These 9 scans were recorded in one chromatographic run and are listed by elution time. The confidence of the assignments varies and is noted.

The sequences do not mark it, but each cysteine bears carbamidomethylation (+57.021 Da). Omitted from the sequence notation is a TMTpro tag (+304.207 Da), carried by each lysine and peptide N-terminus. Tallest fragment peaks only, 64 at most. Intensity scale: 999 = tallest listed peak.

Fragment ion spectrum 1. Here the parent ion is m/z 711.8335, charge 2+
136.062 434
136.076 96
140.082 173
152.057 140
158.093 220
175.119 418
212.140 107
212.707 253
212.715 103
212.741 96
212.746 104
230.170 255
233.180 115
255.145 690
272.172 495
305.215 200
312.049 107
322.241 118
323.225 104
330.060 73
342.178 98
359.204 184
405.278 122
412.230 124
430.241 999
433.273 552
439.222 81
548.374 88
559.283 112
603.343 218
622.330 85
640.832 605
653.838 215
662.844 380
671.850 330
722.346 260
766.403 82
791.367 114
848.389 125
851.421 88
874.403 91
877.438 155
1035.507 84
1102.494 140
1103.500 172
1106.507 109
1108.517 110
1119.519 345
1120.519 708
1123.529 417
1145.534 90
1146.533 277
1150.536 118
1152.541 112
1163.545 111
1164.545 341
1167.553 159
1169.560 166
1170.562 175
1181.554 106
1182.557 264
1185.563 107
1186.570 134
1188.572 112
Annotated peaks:
175.119,y1
272.172,y2
359.204,y3
430.241,y4
559.283,y5
722.346,y6
433.273,b1
158.093,y1-17
255.145,y2-17
342.178,y3-17
412.230,y4-18
791.367,y7-98
603.343,b3-98
766.403,b4-98
405.278,a1
662.844,p-98^2
136.076,immonium Y
305.215,tag ion
Peptide: QTS(ph)YEASPR
Estimated confidence: 0.90
Runners-up: QT(ph)SYEASPR 0.05
The site of the modification is ambiguous.
Molecular formula: C51[13C]7H93N14[15N]2O23P | Calculated mass: 1421.6513 Da | Error: +0.8 ppm | Cleavages seen: 7 of 8 | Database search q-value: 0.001 | Species: Mus musculus | Neutral mass: 1421.652 Da

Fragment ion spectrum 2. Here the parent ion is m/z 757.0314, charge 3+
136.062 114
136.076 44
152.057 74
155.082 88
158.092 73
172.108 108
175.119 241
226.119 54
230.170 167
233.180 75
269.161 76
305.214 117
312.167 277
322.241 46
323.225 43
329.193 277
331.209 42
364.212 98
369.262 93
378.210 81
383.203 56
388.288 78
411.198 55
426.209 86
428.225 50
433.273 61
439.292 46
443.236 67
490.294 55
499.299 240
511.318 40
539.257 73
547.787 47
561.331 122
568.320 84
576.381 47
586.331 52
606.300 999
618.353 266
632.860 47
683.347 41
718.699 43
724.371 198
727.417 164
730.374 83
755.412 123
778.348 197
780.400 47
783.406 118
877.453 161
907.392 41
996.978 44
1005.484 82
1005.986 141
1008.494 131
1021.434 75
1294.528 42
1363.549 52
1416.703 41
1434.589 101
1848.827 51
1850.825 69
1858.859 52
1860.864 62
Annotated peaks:
175.119,y1
329.193,y3
443.236,y4
606.300,y5
778.348,y7
907.392,y8
1021.434,y9
1294.528,y12
369.262,b1^2
158.092,y1-17
312.167,y3-17
426.209,y4-17
1363.549,y13-98
1434.589,y14-98
439.292,b3-98^2
511.318,b5-98^2
632.860,b7-98^2
783.406,b10-98^2
724.371,p-98^3
155.082,int(PG)
136.076,immonium Y
305.214,tag ion
Peptide: KAS(ph)GSENEGDYNPGR
Estimated confidence: 0.98
Runners-up: none
Molecular formula: C79[13C]14H148N23[15N]4O36P | Calculated mass: 2268.0669 Da | Error: +2.4 ppm | Cleavages seen: 9 of 14 | Species: Mus musculus | Neutral mass: 2268.072 Da

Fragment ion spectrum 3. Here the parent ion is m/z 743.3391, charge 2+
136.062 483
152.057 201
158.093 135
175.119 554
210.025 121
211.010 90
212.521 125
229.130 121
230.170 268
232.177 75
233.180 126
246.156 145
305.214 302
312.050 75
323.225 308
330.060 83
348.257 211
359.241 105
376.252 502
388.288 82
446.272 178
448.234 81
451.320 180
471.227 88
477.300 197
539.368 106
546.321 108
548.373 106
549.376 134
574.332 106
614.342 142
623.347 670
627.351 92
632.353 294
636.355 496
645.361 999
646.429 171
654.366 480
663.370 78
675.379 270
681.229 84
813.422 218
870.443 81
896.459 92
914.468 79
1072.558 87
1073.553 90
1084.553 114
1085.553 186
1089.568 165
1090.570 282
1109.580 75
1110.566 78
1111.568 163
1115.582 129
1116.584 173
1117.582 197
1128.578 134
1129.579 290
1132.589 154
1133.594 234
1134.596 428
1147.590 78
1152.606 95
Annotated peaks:
175.119,y1
246.156,y2
359.241,y3
446.272,y4
574.332,y5
675.379,y6
376.252,b1
477.300,b2
158.093,y1-17
229.130,y2-17
546.321,b3-98
348.257,a1
305.214,tag ion
Peptide: ATS(ph)S(ph)TQSLAR
Estimated confidence: 0.95
Runners-up: none
Molecular formula: C48[13C]7H99N15[15N]2O26P2 | Calculated mass: 1484.6598 Da | Error: +2.6 ppm | Cleavages seen: 8 of 9 | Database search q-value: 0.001 | Species: Mus musculus | Neutral mass: 1484.664 Da

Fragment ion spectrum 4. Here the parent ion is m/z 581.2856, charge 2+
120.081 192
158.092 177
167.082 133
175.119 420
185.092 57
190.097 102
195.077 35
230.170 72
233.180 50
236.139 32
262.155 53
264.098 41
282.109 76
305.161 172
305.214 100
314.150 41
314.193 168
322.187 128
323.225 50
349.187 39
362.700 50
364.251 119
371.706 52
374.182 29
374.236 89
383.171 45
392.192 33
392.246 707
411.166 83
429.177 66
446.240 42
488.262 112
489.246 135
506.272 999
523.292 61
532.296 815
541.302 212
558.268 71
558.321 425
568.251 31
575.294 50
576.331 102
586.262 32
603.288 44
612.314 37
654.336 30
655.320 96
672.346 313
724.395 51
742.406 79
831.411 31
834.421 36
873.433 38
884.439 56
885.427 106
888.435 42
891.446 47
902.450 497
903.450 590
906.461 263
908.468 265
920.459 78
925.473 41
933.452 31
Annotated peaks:
175.119,y1
322.187,y2
506.272,y4
392.246,b1
158.092,y1-17
305.161,y2-17
392.192,y3-17
488.262,y4-18
489.246,y4-17
575.294,y5-98
672.346,y6-98
558.321,b3-98
742.406,b5-98
364.251,a1
532.296,p-98^2
167.082,int(PS-18)
185.092,int(PS)
120.081,immonium F
305.214,tag ion
Peptide: SPS(ph)PSFR
Estimated confidence: 0.99
Runners-up: none
Molecular formula: C42[13C]7H78N11[15N]2O17P | Calculated mass: 1160.5552 Da | Error: +1.3 ppm | Cleavages seen: 4 of 6 | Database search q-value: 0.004 | Species: Mus musculus | Neutral mass: 1160.557 Da

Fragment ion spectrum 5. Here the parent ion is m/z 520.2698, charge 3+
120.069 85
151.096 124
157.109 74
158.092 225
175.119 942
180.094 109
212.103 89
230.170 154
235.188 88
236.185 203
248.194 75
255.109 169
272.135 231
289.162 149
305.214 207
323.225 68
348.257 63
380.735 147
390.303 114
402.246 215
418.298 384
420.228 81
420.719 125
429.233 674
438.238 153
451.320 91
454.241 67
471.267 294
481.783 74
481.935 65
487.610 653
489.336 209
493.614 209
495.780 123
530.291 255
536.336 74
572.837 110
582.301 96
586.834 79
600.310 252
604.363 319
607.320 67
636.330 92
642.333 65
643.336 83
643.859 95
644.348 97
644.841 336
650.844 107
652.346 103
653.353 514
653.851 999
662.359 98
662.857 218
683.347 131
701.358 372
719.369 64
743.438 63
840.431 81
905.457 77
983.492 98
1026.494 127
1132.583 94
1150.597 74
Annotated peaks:
175.119,y1
289.162,y2
402.246,y3
418.298,b1
489.336,b2
604.363,b3
380.735,b4^2
495.780,b6^2
157.109,y1-18
158.092,y1-17
272.135,y2-17
471.267,y4-98
600.310,y5-98
701.358,y6-98
429.233,y7-98^2
743.438,b4-17
530.291,b7-98^2
586.834,b8-98^2
643.859,b9-98^2
390.303,a1
487.610,p-98^3
305.214,tag ion
Peptide: LADRTES(ph)LNR
Estimated confidence: 0.99
Runners-up: none
Molecular formula: C55[13C]7H109N18[15N]2O24P | Calculated mass: 1557.7837 Da | Error: +2.5 ppm | Cleavages seen: 8 of 9 | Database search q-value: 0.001 | Species: Mus musculus | Neutral mass: 1557.788 Da

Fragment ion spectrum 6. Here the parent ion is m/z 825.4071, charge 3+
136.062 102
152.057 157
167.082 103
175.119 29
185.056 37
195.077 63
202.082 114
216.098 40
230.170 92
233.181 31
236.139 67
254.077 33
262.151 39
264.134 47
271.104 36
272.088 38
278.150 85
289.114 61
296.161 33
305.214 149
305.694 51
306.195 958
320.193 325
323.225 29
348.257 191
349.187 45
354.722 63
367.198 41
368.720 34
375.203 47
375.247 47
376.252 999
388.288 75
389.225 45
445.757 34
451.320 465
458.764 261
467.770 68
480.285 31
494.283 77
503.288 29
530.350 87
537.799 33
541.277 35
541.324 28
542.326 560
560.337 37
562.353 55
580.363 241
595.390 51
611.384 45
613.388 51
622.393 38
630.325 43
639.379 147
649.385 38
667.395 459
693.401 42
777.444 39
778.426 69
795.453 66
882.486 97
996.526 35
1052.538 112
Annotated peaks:
451.320,y1
580.363,y2
667.395,y3
795.453,y4
882.486,y5
996.526,y6
376.252,b1
562.353,y2-18
649.385,y3-18
777.444,y4-18
778.426,y4-17
389.225,y4-18^2
542.326,b3-98
639.379,b4-98
348.257,a1
202.082,int(SN)
216.098,int(SQ)
271.104,int(SNS-18)
278.150,int(PPT-18)
289.114,int(SNS)
296.161,int(PPT)
367.198,int(PPTA)
305.214,tag ion
Peptide: APS(ph)PPPTASNSSNSQSEK
Estimated confidence: 0.98
Runners-up: none
Molecular formula: C88[13C]14H167N24[15N]4O40P | Calculated mass: 2473.1983 Da | Error: +0.5 ppm | Cleavages seen: 7 of 17 | Species: Mus musculus | Neutral mass: 2473.199 Da

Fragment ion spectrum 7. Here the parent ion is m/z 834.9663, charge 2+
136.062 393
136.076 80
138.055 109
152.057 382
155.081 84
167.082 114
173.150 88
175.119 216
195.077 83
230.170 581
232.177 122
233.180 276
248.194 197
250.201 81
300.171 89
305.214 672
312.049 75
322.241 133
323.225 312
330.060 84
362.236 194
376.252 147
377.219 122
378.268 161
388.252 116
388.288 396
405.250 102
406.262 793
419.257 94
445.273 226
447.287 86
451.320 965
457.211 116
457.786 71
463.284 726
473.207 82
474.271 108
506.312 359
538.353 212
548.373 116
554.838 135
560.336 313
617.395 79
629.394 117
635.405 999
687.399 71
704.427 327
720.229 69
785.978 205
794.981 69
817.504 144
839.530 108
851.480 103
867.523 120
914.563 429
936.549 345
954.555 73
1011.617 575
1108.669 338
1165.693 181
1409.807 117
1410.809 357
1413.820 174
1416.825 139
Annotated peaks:
451.320,y1
538.353,y2
635.405,y3
406.262,b1
463.284,b2
560.336,b3
867.523,b6
617.395,y3-18
704.427,y4-98
817.504,y5-98
914.563,y6-98
457.786,y6-98^2
1011.617,y7-98
506.312,y7-98^2
1108.669,y8-98
554.838,y8-98^2
1165.693,y9-98
445.273,b2-18
936.549,b7-98
378.268,a1
839.530,a6
785.978,p-98^2
155.081,int(GP)
405.250,int(PPPI)
305.214,tag ion
Peptide: TGPPPIS(ph)PSK
Estimated confidence: 0.99
Runners-up: none
Molecular formula: C60[13C]14H124N13[15N]4O23P | Calculated mass: 1667.9145 Da | Error: +2.1 ppm | Cleavages seen: 7 of 9 | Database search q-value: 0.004 | Species: Mus musculus | Neutral mass: 1667.918 Da

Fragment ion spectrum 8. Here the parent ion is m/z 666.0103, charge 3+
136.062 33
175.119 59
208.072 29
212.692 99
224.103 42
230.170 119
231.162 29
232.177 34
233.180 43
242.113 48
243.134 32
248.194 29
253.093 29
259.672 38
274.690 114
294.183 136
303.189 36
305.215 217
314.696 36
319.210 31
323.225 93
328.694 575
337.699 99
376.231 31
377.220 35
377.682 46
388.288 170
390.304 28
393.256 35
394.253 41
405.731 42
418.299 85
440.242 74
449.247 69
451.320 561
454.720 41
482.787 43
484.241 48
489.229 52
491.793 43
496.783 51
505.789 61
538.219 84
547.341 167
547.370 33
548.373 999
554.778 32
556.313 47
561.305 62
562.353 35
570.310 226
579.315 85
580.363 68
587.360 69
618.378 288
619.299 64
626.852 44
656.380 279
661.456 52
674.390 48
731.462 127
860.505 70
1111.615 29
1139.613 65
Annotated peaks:
451.320,y1
548.373,y2
274.690,y2^2
661.456,y3
231.162,b1^2
259.672,b2^2
587.360,b3-98
294.183,b3-98^2
377.682,b4-98^2
454.720,b6-98^2
538.219,b7-18^2
554.778,b8-98^2
619.299,b9-98^2
224.103,int(PGS-18)
242.113,int(PGS)
484.241,int(PGSLE)
305.215,tag ion
Peptide: RGS(ph)S(ph)PGSLEIPK
Estimated confidence: 0.50
Runners-up: RGS(ph)SPGS(ph)LEIPK 0.35; RGSS(ph)PGS(ph)LEIPK 0.15
The site of the modification is ambiguous.
Species: Mus musculus | Neutral mass: 1995.009 Da

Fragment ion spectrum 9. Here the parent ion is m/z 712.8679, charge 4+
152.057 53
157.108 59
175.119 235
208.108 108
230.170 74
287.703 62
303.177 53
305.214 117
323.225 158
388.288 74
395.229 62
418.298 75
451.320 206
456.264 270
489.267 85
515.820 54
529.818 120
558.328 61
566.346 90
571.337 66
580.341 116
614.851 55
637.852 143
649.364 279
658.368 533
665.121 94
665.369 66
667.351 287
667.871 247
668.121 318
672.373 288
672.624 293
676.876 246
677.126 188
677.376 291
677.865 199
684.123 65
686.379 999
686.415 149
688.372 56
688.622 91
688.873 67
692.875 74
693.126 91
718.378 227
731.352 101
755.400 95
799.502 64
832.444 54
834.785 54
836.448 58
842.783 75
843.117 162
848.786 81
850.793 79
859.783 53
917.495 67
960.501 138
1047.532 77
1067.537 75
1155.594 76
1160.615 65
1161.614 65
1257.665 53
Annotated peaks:
175.119,y1
303.177,y2
731.352,y6
718.378,y13^2
418.298,b1
287.703,b2^2
529.818,b7^2
580.341,b8^2
157.108,y1-18
667.351,y6-64
686.379,y13-64^2
686.415,b3-17
799.502,b4-17
571.337,b8-18^2
614.851,b9-18^2
658.368,b10-98^2
688.372,p-98^4
395.229,int(PPLS)
305.214,tag ion
688.622,p-98^4 13C
688.873,p-98^4 13C2
Peptide: LRELAGNTSS(ph)PPLSPGRPSPM(ox)QR
Estimated confidence: 0.60
Runners-up: LRELAGNTS(ph)SPPLSPGRPSPM(ox)QR 0.20; LRELAGNT(ph)SSPPLSPGRPSPM(ox)QR 0.05
The site of the modification is ambiguous.
Species: Mus musculus | Neutral mass: 2847.442 Da

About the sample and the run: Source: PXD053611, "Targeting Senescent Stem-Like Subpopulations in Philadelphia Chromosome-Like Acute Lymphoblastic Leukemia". In terms of species, the sample is from Mus musculus. The study looks for mechanisms of therapeutic escape in CRLF2-rearranged Ph-like acute lymphoblastic leukemia patient-derived xenografts treated in vivo with the JAK inhibitor ruxolitinib. Leukemia cells harvested at five treatment timepoints from two xenograft models were combined in one TMT16 phosphoproteomics pool. The pool was fractionated, and each run is one fraction. Protease used: trypsin. The mass spectrometer used was Q Exactive HF, with HCD as the fragmentation method.